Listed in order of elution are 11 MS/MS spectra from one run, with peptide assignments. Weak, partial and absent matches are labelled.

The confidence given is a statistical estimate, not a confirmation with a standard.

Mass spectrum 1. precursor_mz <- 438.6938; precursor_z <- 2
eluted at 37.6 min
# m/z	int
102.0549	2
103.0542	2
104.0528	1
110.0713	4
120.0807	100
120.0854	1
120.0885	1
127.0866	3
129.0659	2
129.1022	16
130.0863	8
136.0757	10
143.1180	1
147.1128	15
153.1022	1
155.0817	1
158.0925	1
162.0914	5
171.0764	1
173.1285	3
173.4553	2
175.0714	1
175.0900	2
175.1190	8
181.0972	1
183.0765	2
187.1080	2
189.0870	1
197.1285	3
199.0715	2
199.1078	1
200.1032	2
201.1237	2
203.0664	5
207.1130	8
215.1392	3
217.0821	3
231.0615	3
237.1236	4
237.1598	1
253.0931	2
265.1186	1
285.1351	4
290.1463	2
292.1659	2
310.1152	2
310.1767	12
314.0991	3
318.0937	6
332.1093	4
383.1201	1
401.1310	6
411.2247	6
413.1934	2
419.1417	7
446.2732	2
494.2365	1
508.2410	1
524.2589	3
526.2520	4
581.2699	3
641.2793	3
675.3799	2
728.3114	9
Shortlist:
1) FSDDTYK with an M+1 precursor (99%)
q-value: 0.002
Neutral mass: 875.373 Da (M+1 peak)
Peak identities: 120.0807 is Imm-F, 129.1022 is y1-H2O, 130.0863 is y1-NH3, 136.0757 is Imm-Y, 147.1128 is y1, 175.0714 is SD-CO internal, 189.0870 is DT-CO internal, 199.0715 is DT-H2O internal, 203.0664 is SD internal, 207.1130 is a2, 217.0821 is DT internal, 231.0615 is DD internal, 237.1236 is TY-CO internal, 265.1186 is TY internal, 292.1659 is y2-H2O, 310.1767 is y2, 314.0991 is DDT-H2O internal, 318.0937 is SDD internal, 332.1093 is DDT internal, 411.2247 is y3, 419.1417 is SDDT internal, 508.2410 is y4-H2O, 526.2520 is y4, 641.2793 is y5, 728.3114 is y6

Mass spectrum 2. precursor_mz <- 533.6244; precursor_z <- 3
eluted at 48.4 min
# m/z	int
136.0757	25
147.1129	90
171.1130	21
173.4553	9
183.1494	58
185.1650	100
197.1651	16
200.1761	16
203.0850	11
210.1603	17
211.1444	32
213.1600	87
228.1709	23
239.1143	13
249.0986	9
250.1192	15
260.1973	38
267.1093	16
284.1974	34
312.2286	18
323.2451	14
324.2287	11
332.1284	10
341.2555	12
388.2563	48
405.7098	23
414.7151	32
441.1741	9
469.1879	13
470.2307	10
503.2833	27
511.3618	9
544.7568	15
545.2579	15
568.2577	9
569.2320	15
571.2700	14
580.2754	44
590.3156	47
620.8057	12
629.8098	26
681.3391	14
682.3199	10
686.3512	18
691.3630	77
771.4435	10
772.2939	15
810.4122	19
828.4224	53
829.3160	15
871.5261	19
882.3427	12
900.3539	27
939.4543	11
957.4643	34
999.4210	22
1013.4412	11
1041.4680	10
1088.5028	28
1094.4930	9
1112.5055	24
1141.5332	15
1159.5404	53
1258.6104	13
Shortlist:
1) KVIVAMEHTSN[+0.9840]GAIK (99%)
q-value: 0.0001
Neutral mass: 1597.851 Da
Peak identities: 147.1129 is y1, 171.1130 is VA internal, 185.1650 is VI-CO internal, 200.1761 is a2, 203.0850 is AM internal, 210.1603 is b2-H2O, 211.1444 is b2-NH3, 213.1600 is VI internal, 228.1709 is b2, 239.1143 is HT internal, 249.0986 is EH-H2O internal, 260.1973 is y2, 267.1093 is EH internal, 284.1974 is IVA internal, 312.2286 is VIV internal, 323.2451 is b3-H2O, 324.2287 is b3-NH3, 332.1284 is AME internal, 341.2555 is b3, 388.2563 is y4, 405.7098 is y8-H2O(2+), 414.7151 is y8(2+), 441.1741 is HTSN[+0.9840] internal, 469.1879 is AMEH internal, 470.2307 is y9-H2O(2+), 503.2833 is y5, 511.3618 is b5, 544.7568 is y10(2+), 545.2579 is y10(2+) M+1, 571.2700 is y11-H2O(2+), 580.2754 is y11(2+), 590.3156 is y6, 620.8057 is y12-H2O(2+), 629.8098 is y12(2+), 686.3512 is y13(2+), 691.3630 is y7, 771.4435 is b7, 810.4122 is y8-H2O, 828.4224 is y8, 939.4543 is y9-H2O, 957.4643 is y9, 1088.5028 is y10, 1141.5332 is y11-H2O, 1159.5404 is y11, 1258.6104 is y12

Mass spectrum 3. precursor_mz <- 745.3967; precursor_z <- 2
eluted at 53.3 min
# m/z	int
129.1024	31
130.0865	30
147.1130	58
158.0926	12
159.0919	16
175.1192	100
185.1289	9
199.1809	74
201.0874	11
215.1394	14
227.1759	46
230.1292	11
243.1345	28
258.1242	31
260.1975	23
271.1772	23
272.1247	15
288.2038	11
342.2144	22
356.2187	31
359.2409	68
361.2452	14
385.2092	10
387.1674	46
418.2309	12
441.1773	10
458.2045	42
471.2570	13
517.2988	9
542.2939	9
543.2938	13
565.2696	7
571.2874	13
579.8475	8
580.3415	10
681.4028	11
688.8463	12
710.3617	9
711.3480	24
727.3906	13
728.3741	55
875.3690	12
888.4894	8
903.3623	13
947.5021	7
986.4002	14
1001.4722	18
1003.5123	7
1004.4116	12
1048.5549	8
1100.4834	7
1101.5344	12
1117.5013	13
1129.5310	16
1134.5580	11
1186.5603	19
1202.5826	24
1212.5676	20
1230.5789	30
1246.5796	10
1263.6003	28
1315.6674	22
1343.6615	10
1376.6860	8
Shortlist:
1) ITANAATTVEVDGVK with an M+1 precursor (70%)
Neutral mass: 1488.779 Da (M+1 peak)
Peak identities: 129.1024 is y1-H2O, 130.0865 is y1-NH3, 147.1130 is y1, 215.1394 is b2, 418.2309 is y4, 471.2570 is b5, 517.2988 is y5, 542.2939 is b6, 543.2938 is b6 M+1, 947.5021 is y9

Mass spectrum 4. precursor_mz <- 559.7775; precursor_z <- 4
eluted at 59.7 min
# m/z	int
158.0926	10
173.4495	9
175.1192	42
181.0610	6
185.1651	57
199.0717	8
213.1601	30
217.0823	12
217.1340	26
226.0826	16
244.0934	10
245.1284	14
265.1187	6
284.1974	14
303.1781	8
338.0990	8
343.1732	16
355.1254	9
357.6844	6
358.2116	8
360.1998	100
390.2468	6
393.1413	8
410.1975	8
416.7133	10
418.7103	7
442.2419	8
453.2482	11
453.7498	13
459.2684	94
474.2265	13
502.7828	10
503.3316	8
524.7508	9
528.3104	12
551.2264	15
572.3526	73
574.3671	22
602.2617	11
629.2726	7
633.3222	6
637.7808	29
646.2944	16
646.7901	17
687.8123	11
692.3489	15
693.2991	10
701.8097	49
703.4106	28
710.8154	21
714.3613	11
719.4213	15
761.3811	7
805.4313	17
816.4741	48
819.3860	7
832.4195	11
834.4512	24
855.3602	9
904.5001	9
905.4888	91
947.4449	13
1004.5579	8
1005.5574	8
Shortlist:
1) ENETN[+0.9840]AGRPHNAQPFLVGGAR (50%)
2) ENETNAGRPHN[+0.9840]AQPFLVGGAR (30%)
3) ENETNAGRPHNAQ[+0.9840]PFLVGGAR (5%)
Neutral mass: 2235.081 Da
Peak identities, taking the likeliest candidate: 158.0926 is y1-NH3, 175.1192 is y1, 185.1651 is LV-CO internal, 199.0717 is TN[+0.9840]-H2O internal, 213.1601 is LV internal, 217.0823 is TN[+0.9840] internal, 217.1340 is PF-CO internal, 226.0826 is b2-H2O, 244.0934 is b2, 245.1284 is PF internal, 303.1781 is y3, 343.1732 is y4-NH3, 355.1254 is b3-H2O, 358.2116 is PFL internal, 360.1998 is y4, 442.2419 is y5-NH3, 459.2684 is y5, 572.3526 is y6, 602.2617 is b11-H2O(2+), 637.7808 is b12-H2O(2+), 646.7901 is b12(2+), 701.8097 is b13-H2O(2+), 710.8154 is b13(2+), 719.4213 is y7, 816.4741 is y8, 855.3602 is b8-H2O

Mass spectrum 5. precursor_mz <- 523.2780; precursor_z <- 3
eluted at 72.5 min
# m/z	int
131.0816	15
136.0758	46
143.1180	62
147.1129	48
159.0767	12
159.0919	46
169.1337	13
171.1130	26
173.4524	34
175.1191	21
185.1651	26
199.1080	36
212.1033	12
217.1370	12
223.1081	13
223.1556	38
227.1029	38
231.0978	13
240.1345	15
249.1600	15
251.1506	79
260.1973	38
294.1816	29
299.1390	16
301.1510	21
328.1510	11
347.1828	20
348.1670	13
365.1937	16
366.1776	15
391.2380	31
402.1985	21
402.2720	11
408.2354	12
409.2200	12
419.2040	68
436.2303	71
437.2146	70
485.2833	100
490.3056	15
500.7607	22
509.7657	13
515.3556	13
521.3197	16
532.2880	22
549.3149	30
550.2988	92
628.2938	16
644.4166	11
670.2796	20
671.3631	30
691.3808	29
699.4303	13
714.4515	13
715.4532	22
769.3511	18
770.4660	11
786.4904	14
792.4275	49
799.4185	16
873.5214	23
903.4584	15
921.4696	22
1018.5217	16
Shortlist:
1) HLN[+0.9840]ALPETSNVMLK (95%)
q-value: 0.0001
Neutral mass: 1566.812 Da
Peak identities: 147.1129 is y1, 223.1556 is a2, 251.1506 is b2, 260.1973 is y2, 301.1510 is SNV internal, 328.1510 is PET internal, 348.1670 is b3-H2O, 366.1776 is b3, 391.2380 is y3, 402.1985 is TSNV internal, 409.2200 is a4, 419.2040 is b4-H2O, 437.2146 is b4, 490.3056 is y4, 500.7607 is y9-H2O(2+), 509.7657 is y9(2+), 532.2880 is b5-H2O, 550.2988 is b5, 628.2938 is PETSNV internal, 691.3808 is y6, 792.4275 is y7, 903.4584 is y8-H2O, 921.4696 is y8, 1018.5217 is y9

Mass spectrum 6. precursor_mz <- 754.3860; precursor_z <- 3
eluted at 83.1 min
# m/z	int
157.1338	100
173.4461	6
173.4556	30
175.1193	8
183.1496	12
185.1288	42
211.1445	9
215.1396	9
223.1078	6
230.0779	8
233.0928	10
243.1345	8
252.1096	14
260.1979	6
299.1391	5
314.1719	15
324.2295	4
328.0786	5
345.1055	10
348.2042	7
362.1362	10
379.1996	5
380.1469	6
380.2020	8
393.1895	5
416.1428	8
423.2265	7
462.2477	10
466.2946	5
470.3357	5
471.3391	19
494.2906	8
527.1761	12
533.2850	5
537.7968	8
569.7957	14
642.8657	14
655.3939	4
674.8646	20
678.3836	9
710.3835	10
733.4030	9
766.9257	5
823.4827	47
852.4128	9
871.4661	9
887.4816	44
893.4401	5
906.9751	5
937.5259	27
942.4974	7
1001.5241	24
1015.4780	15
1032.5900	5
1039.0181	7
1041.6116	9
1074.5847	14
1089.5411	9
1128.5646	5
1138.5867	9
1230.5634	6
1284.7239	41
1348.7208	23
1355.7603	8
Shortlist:
1) AIEANN[+0.9840]DLAPLHNPANLM[+15.9949]GIR (40%)
2) AIEAN[+0.9840]NDLAPLHNPANLM[+15.9949]GIR (40%)
3) AIEANNDLAPLHNPANLM[+15.9949]GIR with an M+1 precursor (5%)
Neutral mass: 2260.136 Da
Peak identities, taking the likeliest candidate: 157.1338 is a2, 175.1193 is y1, 185.1288 is b2, 314.1719 is b3, 345.1055 is NN[+0.9840]D internal, 348.2042 is PLH internal, 416.1428 is ANN[+0.9840]D internal, 462.2477 is PLHN internal, 537.7968 is y10-CH4SO(2+), 569.7957 is y10(2+), 642.8657 is y12-CH4SO(2+), 655.3939 is y6-CH4SO, 674.8646 is y12(2+), 678.3836 is y13-CH4SO(2+), 710.3835 is y13(2+), 766.9257 is y14(2+), 823.4827 is y8-CH4SO, 887.4816 is y8, 937.5259 is y9-CH4SO, 1001.5241 is y9, 1039.0181 is y19(2+), 1074.5847 is y10-CH4SO, 1138.5867 is y10, 1284.7239 is y12-CH4SO, 1348.7208 is y12, 1355.7603 is y13-CH4SO

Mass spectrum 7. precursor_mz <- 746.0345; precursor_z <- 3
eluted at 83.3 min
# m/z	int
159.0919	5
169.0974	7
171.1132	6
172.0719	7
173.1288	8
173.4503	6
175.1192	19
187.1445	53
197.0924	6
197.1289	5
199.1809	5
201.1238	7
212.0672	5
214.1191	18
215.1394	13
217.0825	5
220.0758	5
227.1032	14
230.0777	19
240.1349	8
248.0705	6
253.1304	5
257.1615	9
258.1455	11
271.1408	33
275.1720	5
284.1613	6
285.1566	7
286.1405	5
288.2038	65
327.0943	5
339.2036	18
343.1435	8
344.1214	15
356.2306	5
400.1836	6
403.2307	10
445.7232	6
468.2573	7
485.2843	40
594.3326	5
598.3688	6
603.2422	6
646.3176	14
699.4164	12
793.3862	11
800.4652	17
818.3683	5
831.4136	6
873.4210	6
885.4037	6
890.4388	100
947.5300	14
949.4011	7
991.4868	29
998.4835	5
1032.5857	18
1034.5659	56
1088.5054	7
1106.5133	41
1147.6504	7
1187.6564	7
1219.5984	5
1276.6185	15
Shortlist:
1) TIC[+57.0215]SIETEN[+0.9840]GVRELNMIQK (55%)
Neutral mass: 2235.082 Da
Peak identities: 187.1445 is a2, 197.1289 is b2-H2O, 215.1394 is b2, 257.1615 is y2-H2O, 258.1455 is y2-NH3, 275.1720 is y2, 594.3326 is y10(2+), 793.3862 is b14-H2O(2+), 831.4136 is y14(2+), 1187.6564 is y10

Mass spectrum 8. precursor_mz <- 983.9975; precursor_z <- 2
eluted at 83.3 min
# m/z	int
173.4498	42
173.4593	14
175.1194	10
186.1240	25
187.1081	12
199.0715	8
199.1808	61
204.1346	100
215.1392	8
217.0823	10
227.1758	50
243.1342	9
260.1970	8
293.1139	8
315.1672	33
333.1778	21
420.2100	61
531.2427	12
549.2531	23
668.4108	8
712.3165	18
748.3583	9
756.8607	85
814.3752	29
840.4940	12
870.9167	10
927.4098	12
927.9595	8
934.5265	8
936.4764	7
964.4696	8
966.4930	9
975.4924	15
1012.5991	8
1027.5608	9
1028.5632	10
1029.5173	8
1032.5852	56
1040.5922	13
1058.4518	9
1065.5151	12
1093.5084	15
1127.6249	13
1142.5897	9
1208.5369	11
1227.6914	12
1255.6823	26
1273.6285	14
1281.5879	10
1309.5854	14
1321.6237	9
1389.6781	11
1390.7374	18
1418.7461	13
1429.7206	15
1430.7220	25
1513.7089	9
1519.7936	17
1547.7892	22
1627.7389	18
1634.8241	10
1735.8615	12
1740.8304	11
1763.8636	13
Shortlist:
1) ILLN[+0.9840]GRLQMSQYESEGK (90%)
Neutral mass: 1965.980 Da
Peak identities: 186.1240 is y2-H2O, 187.1081 is y2-NH3, 199.0715 is ES-H2O internal, 199.1808 is a2, 204.1346 is y2, 217.0823 is ES internal, 227.1758 is b2, 293.1139 is YE internal, 315.1672 is y3-H2O, 333.1778 is y3, 420.2100 is y4, 531.2427 is y5-H2O, 549.2531 is y5, 668.4108 is b6, 712.3165 is y6, 756.8607 is y13(2+), 814.3752 is y14(2+), 870.9167 is y15(2+), 927.4098 is y8, 975.4924 is prec-NH3(2+), 1012.5991 is a9, 1040.5922 is b9, 1058.4518 is y9, 1127.6249 is b10, 1227.6914 is a11, 1255.6823 is b11, 1281.5879 is y11-H2O, 1418.7461 is b12, 1519.7936 is a13, 1547.7892 is b13, 1627.7389 is y14, 1634.8241 is b14, 1735.8615 is a15, 1740.8304 is y15, 1763.8636 is b15

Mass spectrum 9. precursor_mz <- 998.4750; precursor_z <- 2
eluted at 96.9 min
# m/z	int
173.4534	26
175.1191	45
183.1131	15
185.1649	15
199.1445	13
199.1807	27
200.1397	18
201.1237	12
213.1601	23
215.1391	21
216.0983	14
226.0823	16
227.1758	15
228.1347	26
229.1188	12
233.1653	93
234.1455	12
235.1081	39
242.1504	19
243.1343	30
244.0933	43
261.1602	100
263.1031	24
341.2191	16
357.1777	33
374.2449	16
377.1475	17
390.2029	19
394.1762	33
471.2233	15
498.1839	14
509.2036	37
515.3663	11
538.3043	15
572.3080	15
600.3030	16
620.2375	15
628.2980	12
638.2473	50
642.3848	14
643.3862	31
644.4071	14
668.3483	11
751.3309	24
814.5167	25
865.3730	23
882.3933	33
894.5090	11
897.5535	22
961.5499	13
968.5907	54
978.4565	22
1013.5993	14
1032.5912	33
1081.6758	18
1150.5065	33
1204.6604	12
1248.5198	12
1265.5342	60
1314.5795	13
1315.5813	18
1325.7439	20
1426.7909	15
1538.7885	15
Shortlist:
1) IFIENLN[+0.9840]GDLNIEDC[+57.0215]SK with an M+1 precursor (90%)
Neutral mass: 1994.935 Da (M+1 peak)
Peak identities: 233.1653 is a2, 234.1455 is y2, 261.1602 is b2, 341.2191 is LNI internal, 357.1777 is IEN internal, 374.2449 is b3, 377.1475 is y3-NH3, 390.2029 is FIE internal, 394.1762 is y3, 509.2036 is y4, 600.3030 is b5-NH3, 620.2375 is y5-H2O, 638.2473 is y5, 751.3309 is y6, 865.3730 is y7, 978.4565 is y8, 1150.5065 is y10, 1265.5342 is y11

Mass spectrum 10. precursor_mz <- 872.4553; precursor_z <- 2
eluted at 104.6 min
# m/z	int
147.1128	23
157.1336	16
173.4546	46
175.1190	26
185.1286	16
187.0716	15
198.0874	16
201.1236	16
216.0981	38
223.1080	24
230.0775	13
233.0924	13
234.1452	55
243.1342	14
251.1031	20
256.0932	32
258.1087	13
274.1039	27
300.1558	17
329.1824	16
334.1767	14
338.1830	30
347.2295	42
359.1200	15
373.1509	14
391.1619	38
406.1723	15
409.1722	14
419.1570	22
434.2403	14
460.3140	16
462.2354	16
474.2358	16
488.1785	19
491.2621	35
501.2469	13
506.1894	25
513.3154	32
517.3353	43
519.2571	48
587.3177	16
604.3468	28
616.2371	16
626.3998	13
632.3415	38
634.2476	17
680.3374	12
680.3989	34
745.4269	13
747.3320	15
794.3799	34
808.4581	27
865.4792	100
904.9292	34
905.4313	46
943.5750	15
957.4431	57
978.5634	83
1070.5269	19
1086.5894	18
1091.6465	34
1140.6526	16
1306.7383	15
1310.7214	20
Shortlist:
1) EGSYSQIIGGAYGLISK with an M+1 precursor (99%)
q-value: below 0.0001
Neutral mass: 1742.896 Da (M+1 peak)
Peak identities: 147.1128 is y1, 187.0716 is b2, 234.1452 is y2, 256.0932 is b3-H2O, 274.1039 is b3, 329.1824 is SQI internal, 334.1767 is YGL internal, 347.2295 is y3, 419.1570 is b4-H2O, 460.3140 is y4, 506.1894 is b5-H2O, 517.3353 is y5, 634.2476 is b6-H2O, 680.3989 is y6, 747.3320 is b7-H2O, 808.4581 is y8, 865.4792 is y9, 978.5634 is y10, 1091.6465 is y11, 1306.7383 is y13

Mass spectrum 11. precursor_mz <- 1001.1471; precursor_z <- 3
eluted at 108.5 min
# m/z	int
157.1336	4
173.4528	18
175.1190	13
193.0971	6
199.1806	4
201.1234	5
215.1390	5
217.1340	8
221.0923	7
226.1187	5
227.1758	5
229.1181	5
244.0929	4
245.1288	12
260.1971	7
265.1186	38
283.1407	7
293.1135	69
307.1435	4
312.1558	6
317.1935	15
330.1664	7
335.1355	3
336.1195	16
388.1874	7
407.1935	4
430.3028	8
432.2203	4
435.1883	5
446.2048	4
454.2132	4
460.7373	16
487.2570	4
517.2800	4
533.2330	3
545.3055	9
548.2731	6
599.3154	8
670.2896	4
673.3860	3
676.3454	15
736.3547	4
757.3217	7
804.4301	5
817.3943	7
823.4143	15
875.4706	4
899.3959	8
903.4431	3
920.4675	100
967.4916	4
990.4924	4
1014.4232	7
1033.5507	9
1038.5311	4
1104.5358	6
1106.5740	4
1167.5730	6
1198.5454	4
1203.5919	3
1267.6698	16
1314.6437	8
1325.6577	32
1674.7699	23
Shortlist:
1) GYDVVC[+57.0215]GFANDNINKETIDIMAENGIK with an M+1 precursor (45%)
Neutral mass: 3000.419 Da (M+1 peak)
Peak identities: 193.0971 is a2, 221.0923 is b2, 260.1971 is y2, 336.1195 is b3, 407.1935 is a4, 435.1883 is b4, 875.4706 is y8, 990.4924 is y9

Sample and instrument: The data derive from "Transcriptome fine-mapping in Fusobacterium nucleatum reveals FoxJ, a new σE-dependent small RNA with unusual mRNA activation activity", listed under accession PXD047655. The analysed material came from Fusobacterium nucleatum subsp. nucleatum ATCC 23726. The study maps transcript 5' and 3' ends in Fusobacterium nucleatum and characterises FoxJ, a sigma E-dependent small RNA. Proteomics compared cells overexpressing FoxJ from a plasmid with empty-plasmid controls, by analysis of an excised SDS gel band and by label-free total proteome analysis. Sample details: strain: ATCC 23726; material: cells; genome: NZ_CP028109.1. The proteins were cleaved with trypsin. The mass spectrometer used was Orbitrap Fusion, with HCD as the fragmentation method.